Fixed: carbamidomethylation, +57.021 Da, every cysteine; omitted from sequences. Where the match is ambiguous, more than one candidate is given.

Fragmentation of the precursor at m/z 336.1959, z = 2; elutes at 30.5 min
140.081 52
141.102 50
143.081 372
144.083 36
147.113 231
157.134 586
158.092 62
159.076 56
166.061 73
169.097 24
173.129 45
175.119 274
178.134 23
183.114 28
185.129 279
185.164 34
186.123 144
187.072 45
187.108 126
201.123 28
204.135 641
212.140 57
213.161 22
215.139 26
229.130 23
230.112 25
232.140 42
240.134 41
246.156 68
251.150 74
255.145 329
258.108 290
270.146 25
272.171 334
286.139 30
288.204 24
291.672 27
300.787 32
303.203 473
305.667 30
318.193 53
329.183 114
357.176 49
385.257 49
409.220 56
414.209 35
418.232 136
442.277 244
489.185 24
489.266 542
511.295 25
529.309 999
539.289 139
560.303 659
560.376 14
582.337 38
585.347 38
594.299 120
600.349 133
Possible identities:
1) AASGLPR	firm, 99%
Mods: none
Molecular formula: C28H50N10O9
Theoretical neutral mass: 670.3762 Da
Matched intensity: 35%
Cleavages seen: 6 of 6
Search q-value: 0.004
Source protein: Selenocysteine lyase (Scly, Q68FT9)
Location: 209-215
Neutral mass: 670.377 Da
Order taken from the database: none
Peak assignments:
m/z 529.31: y5
m/z 143.08: b2
m/z 272.17: y2
m/z 255.15: y2-NH3
m/z 175.12: y1
m/z 442.28: y4
m/z 600.35: y6
m/z 329.18: int. ASGL
m/z 158.09: y1-NH3
m/z 385.26: y3
m/z 582.34: y6-H2O
m/z 144.08: b2+i
m/z 291.67: y6-H2O(2+)
m/z 511.30: y5-H2O
m/z 230.11: b3

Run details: The specimen is from Rattus norvegicus. Sample details: strain: Sprague-Dawley; material: liver; treatment: disulfiram; dose: 100 mg/kg body weight; medium: standard diet; time: 12 weeks. The digest was prepared with trypsin. MS instrument: Q Exactive | fragmentation: HCD.